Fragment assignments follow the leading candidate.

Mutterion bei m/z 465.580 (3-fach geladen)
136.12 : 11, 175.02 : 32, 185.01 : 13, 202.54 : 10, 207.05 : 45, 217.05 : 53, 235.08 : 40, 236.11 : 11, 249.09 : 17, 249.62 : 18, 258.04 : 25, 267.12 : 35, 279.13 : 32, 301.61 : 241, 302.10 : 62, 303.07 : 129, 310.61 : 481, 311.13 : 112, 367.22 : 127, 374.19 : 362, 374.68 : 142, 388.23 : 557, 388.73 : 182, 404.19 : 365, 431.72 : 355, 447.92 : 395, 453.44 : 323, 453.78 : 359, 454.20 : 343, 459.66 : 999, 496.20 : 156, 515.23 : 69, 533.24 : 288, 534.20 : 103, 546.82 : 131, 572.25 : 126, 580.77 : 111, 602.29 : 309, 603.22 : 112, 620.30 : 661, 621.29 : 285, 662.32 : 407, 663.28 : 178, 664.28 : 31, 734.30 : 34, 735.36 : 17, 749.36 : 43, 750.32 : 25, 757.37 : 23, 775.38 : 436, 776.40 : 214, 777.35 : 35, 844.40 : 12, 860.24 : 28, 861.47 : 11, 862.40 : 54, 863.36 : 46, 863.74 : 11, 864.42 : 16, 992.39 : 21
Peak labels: 175.02 = y1 +R | 303.07 = y2 +Q | 404.19 = y3 +T | 533.24 = y4 +E | 267.12 = y4^2 | 620.30 = y5 +S | 310.61 = y5^2 | 367.22 = y6^2 +L | 580.77 = y10^2 | 235.08 = b2 +AY | 775.38 = b7 | 388.23 = b7^2 | 862.40 = b8 +S | 431.72 = b8^2 | 496.20 = b9^2 +E | 546.82 = b10^2 +T | 515.23 = y4-H2O | 217.05 = b2-H2O | 757.37 = b7-H2O | 207.05 = a2 | 572.25 = y10-NH3^2 or y10-H2O^2 | 662.32 = b6 or y11^2 | 459.66 = precursor-H2O^3 | 534.20 = y4 isotope | 621.29 = y5 isotope | 776.40 = b7 isotope
Candidates:
  AYKIDALSETQR (99%)
Modifications: none
Theoretical neutral mass: 1393.7201 Da
Bonds covered: 7 of 11
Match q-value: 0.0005
From protein: General transcription and DNA repair factor IIH subunit TFB2 (TFB2, Q02939)
Location: 236-247
Order not fixed by the main ion series: A1-Y2, K3-A6

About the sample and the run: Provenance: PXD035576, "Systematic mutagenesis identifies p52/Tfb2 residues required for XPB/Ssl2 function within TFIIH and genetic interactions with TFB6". In terms of species, the sample is from Saccharomyces cerevisiae. Sample details: material: Rad3-protein A immunoprecipitate (TFIIH) from whole-cell extract; medium: CSM minus leucine; extract: IgG pull-down, TEV elution, trypsin digest. Peptides were produced with trypsin as the protease. Instrument: Orbitrap Eclipse. Fragment m/z values are accurate only to about 0.5.